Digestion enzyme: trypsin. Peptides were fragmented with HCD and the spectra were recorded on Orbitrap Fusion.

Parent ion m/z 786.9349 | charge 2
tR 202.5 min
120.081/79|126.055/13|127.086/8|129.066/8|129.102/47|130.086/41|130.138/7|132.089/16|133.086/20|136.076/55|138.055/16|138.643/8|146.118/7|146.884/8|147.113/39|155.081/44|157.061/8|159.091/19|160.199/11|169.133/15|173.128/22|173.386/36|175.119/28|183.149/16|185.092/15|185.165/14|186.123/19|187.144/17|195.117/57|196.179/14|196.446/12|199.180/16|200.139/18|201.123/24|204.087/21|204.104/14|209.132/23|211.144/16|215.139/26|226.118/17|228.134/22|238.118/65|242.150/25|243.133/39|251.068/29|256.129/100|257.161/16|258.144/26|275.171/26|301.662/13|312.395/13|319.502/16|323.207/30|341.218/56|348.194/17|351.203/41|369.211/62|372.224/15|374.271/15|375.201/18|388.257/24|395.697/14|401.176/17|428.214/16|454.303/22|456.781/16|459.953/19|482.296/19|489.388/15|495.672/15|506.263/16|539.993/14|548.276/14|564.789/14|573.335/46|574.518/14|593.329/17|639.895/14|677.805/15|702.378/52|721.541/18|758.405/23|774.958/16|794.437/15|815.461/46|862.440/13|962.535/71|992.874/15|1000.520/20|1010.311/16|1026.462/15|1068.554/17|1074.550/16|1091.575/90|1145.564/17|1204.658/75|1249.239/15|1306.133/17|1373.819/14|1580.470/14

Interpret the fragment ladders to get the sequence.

Precursor record: m/z 786.9349 | charge 2+ | neutral mass 1571.855 Da.

The y series is read from the C-terminus and starts from water plus a proton (19.018):
y1 147.113: +128.095 = K
y2 275.171: +128.058 = Q
y3 388.257: +113.086 = L/I
y5 573.335: +185.078 = a mass that would fit A + N, or G + Q
y6 702.378: +129.043 = E
y7 815.461: +113.083 = L/I
y8 962.535: +147.074 = F
y9 1091.575: +129.040 = E
y10 1204.658: +113.083 = L/I
MH+ minus the last y ion: 368.20 = a stretch that the mass alone does not identify

b series, N-terminal end first, starting from the mass of a proton (1.007):
b2 155.081: +154.074 = a mass that would fit G + P
b3 256.129: +101.048 = T
b4 369.211: +113.082 = L/I
b5 482.296: +113.085 = L/I
b7 758.405: +276.109 = a mass that would fit E + F

Result: [154.074]TLLEFLE[185.078]LQK, incomplete where a mass is shown. L = Leu or Ile.

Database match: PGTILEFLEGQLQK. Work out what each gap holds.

PG weighs 154.074, for the gap of 154.074.
GQ weighs 185.080, for the gap of 185.078.
The peptide's calculated mass is 1571.856 Da.

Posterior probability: 99%
Peak labels: {"b3": 256.129, "y9": 1091.575, "imm. F": 120.081, "y10": 1204.658, "y8": 962.535, "b3-H2O": 238.118, "b4": 369.211, "a4": 341.218, "y6": 702.378, "y1-H2O": 129.102, "y7": 815.461, "y5": 573.335, "b2": 155.081, "b4-H2O": 351.203, "y1-NH3": 130.086, "y1": 147.113, "int LE": 243.133, "int TI": 215.139, "y2-NH3": 258.144, "y2": 275.171, "int QL": 242.150, "y3": 388.257, "b7": 758.405, "a5": 454.303, "a3": 228.134, "b5": 482.296, "b6-H2O": 593.329, "int TI-CO": 187.144, "int LEGQ": 428.214, "y9-NH3": 1074.550, "y2-H2O": 257.161, "a2": 127.086}